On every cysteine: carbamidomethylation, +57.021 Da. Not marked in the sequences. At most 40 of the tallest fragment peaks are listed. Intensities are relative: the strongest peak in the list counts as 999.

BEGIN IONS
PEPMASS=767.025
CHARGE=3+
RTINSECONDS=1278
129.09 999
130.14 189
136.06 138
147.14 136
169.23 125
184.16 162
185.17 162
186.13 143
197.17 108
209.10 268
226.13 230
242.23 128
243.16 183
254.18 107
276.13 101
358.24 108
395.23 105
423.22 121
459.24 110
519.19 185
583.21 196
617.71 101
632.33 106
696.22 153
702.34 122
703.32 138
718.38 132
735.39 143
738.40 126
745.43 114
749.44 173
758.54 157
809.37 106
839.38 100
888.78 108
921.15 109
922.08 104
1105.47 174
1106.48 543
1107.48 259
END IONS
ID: NKDTPVEQGKDDYLICM[Oxidation]EK
Estimated confidence: 99%
Modifications: oxidation on M17 | Theoretical neutral mass: 2298.0508 Da | Matched intensity: 43% | Backbone bonds with an ion: 10 of 18 | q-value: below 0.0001 | Organism: Escherichia coli | Precursor neutral mass: 2298.053 Da
Labelled peaks: 129.09 is y1-18, 136.06 is imm Y, 147.14 is y1, 226.13 is b2-17, 243.16 is b2, 276.13 is y2, 358.24 is b3, 423.22 is y3, 459.24 is b4, 583.21 is y4, 696.22 is y5, 749.44 is y12-18^2, 758.54 is y12^2, 809.37 is y6, 921.15 is y15^2

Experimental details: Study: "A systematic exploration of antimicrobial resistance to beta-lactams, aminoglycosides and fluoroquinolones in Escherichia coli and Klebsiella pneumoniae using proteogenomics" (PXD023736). The origin of the sample is Escherichia coli. Recorded for this sample: material: cell pellet; medium: Mueller-Hinton II broth; time: overnight culture. Digestion was done with trypsin. Spectra from Orbitrap Fusion Lumos, fragmentation method HCD. Fragment masses are of low resolution, good to about 0.5 m/z.